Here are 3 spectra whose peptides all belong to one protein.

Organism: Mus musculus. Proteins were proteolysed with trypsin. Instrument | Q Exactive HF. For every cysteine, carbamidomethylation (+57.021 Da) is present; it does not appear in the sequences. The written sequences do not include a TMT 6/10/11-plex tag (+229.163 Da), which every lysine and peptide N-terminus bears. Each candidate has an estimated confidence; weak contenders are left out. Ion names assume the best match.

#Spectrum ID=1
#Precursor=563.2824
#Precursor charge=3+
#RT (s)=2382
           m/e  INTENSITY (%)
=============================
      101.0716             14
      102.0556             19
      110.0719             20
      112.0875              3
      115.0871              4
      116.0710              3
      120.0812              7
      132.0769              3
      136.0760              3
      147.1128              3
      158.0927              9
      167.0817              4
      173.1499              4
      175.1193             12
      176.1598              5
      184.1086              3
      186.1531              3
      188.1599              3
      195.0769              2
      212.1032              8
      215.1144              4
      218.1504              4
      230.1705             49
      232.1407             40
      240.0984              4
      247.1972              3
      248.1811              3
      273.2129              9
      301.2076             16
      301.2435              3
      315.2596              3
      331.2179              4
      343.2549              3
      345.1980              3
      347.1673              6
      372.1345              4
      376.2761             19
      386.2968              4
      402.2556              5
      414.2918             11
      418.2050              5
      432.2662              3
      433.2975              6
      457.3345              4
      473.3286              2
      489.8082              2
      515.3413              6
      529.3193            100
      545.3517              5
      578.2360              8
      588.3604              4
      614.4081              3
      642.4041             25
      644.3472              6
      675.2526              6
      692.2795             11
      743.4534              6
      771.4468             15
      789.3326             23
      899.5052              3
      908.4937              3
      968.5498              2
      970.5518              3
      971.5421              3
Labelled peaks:
mz,ion
101.0716,imm Q
102.0556,imm E
112.0875,imm R-NH3
158.0927,y1-NH3+
175.1193,y1+
184.1086,int. PN-CO
212.1032,int. PN
215.1144,y2-NH3+
230.1705,intact tag
232.1407,y2+
273.2129,a1+
301.2076,b1+
347.1673,y3+
372.1345,int. PNC
386.2968,a2+
414.2918,b2+
418.2050,y4+
529.3193,b3+
578.2360,y5+
614.4081,a4+
642.4041,b4+
675.2526,y6-NH3+
692.2795,y6+
743.4534,a5+
771.4468,b5+
789.3326,y7+
899.5052,b6+
Best hit: AIDLEQPNCADGR
Probability correct: 0.99

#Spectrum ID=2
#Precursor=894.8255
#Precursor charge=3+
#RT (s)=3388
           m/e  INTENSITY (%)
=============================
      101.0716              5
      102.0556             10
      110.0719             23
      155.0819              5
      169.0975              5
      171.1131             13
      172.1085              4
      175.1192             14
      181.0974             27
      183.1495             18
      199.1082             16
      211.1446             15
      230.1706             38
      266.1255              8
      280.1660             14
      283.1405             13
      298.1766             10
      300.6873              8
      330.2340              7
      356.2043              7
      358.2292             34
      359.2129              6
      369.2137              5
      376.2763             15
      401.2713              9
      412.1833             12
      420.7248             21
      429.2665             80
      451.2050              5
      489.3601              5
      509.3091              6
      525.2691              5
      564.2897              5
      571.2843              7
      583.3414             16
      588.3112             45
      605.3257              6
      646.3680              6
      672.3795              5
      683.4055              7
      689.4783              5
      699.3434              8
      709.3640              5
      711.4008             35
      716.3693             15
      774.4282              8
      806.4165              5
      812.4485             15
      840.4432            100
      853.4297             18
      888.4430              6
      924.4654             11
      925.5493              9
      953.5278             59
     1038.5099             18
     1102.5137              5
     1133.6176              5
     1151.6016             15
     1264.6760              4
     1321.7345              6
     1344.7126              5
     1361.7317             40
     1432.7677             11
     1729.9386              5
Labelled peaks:
mz,ion
101.0716,imm Q
102.0556,imm E
110.0719,imm H
155.0819,int. PG
169.0975,int. AP
171.1131,int. VA
175.1192,y1+
181.0974,int. PT-H2O
183.1495,int. LP-CO
199.1082,int. PT
211.1446,int. LP
230.1706,intact tag
266.1255,int. HQ
280.1660,int. PTV-H2O
283.1405,int. PGQ
298.1766,int. PTV
330.2340,a1+
358.2292,b1+
369.2137,int. PTVA
401.2713,a2+
412.1833,int. PGQE
429.2665,b2+
451.2050,int. NAHQ
509.3091,int. PILNA
525.2691,int. PGQEL
571.2843,y5-NH3+
583.3414,b4+
588.3112,y5+
646.3680,int. PILNAH
683.4055,a5+
699.3434,y6-NH3+
711.4008,b5+
716.3693,y6+
812.4485,a6+
840.4432,b6+
853.4297,y7+
924.4654,y8+
953.5278,b7+
1038.5099,y9+
1133.6176,b9-H2O+
1151.6016,y10+
1264.6760,y11+
1321.7345,b11+
1344.7126,y12-NH3+
1361.7317,y12+
1432.7677,y13+
1729.9386,y16+
Best hit: QAPGQELPTVAPILNAHQPSTQR
Probability correct: 0.99

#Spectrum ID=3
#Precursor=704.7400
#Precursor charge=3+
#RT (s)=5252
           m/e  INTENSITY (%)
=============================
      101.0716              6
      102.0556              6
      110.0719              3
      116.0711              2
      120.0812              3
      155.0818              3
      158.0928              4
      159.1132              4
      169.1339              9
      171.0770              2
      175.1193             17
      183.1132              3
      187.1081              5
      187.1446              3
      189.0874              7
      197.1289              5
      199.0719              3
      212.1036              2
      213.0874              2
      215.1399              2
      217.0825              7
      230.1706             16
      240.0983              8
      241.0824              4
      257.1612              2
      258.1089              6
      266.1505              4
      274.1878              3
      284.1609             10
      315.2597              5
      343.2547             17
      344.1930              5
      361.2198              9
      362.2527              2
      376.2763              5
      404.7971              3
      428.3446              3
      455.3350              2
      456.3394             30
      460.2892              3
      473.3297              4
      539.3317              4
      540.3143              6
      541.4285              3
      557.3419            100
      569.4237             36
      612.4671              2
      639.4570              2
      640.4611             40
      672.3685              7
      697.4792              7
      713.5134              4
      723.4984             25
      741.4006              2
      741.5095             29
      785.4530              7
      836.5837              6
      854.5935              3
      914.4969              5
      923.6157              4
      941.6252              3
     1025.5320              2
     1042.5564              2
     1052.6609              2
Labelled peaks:
mz,ion
101.0716,imm Q
102.0556,imm E
158.0928,y1-NH3+
159.1132,int. VS-CO
169.1339,int. PV-CO
175.1193,y1+
187.1081,int. VS
187.1446,int. TI-CO
189.0874,int. SE-CO
197.1289,int. PV
199.0719,int. SE-H2O
213.0874,int. DP
215.1399,int. TI
217.0825,int. SE
230.1706,intact tag
240.0983,int. EQ-H2O
257.1612,y2-NH3+
258.1089,int. EQ
266.1505,int. PVS-H2O
274.1878,y2+
284.1609,int. PVS
315.2597,a1+
343.2547,b1+
344.1930,y3-NH3+
361.2198,y3+
428.3446,a2+
456.3394,b2+
460.2892,y4+
539.3317,y5-H2O+
540.3143,y5-NH3+
541.4285,a3+
557.3419,y5+
569.4237,b3+
612.4671,a4+
640.4611,b4+
672.3685,y6+
713.5134,a5+
723.4984,b5-H2O+
741.5095,b5+
785.4530,y7+
836.5837,b6-H2O+
854.5935,b6+
914.4969,y8+
923.6157,b7-H2O+
941.6252,b7+
1025.5320,y9-NH3+
1042.5564,y9+
1052.6609,b8-H2O+
Best hit: LLLATISEQELDPVSVR
Probability correct: 0.90

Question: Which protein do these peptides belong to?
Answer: Integrin alpha-7 (Itga7, Q61738).

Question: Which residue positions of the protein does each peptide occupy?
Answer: AIDLEQPNCADGR (531-543), QAPGQELPTVAPILNAHQPSTQR (649-671), LLLATISEQELDPVSVR (826-842).

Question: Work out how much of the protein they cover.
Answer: The peptides include 53 of the 1179 residues of the protein (4%).